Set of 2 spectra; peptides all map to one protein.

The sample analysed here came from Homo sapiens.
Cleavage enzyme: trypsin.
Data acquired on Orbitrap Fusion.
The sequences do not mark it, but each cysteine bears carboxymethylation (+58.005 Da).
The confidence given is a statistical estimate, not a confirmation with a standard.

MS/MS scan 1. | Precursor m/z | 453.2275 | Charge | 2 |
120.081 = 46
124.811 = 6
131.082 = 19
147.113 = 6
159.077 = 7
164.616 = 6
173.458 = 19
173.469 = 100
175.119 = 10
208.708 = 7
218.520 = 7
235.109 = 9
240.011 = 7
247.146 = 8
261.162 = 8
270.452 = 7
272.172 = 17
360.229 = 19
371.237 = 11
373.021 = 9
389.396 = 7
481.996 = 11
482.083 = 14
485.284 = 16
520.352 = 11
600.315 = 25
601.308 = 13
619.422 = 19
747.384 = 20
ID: SAFDNVPR 99%
Interpreted peaks:
* 120.081 = immonium F
* 131.082 = a2
* 159.077 = b2
* 175.119 = y1
* 272.172 = y2
* 371.237 = y3
* 485.284 = y4
* 600.315 = y5
* 747.384 = y6

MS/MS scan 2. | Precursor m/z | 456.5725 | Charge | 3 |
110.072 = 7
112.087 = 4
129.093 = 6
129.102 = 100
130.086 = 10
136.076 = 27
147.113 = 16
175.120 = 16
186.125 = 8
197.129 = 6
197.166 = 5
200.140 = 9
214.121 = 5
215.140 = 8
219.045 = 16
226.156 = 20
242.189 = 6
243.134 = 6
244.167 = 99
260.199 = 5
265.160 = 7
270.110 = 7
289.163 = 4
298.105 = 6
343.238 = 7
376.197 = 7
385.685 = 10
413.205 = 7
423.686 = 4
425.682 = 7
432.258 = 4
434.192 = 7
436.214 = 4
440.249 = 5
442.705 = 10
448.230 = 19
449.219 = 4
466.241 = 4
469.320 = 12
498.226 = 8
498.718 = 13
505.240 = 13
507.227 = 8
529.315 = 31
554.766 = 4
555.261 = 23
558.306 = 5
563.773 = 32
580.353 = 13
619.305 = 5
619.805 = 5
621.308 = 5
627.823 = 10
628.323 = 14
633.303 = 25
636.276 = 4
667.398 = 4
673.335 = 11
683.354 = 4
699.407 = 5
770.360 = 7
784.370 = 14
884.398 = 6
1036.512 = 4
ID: LKLENHQENSR 99%
Interpreted peaks:
* 110.072 = immonium H
* 112.087 = immonium R-NH3
* 175.120 = y1
* 242.189 = b2
* 376.197 = y3
* 385.685 = y6^2+
* 434.192 = y7-NH3^2+
* 442.705 = y7^2+
* 498.226 = y8-H2O^2+
* 498.718 = y8-NH3^2+
* 505.240 = y4
* 507.227 = y8^2+
* 554.766 = y9-H2O^2+
* 555.261 = y9-NH3^2+
* 563.773 = y9^2+
* 580.353 = b5-H2O
* 619.305 = y10-NH3^2+
* 619.805 = y10-NH3^2+ 13C
* 627.823 = y10^2+
* 628.323 = y10^2+ 13C
* 633.303 = y5
* 770.360 = y6
* 884.398 = y7

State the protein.
Cell growth-regulating nucleolar protein (LYAR, Q9NX58).

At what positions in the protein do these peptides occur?
SAFDNVPR (102-109), LKLENHQENSR (206-216).

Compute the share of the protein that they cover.
A total of 19 of 379 residues (5%).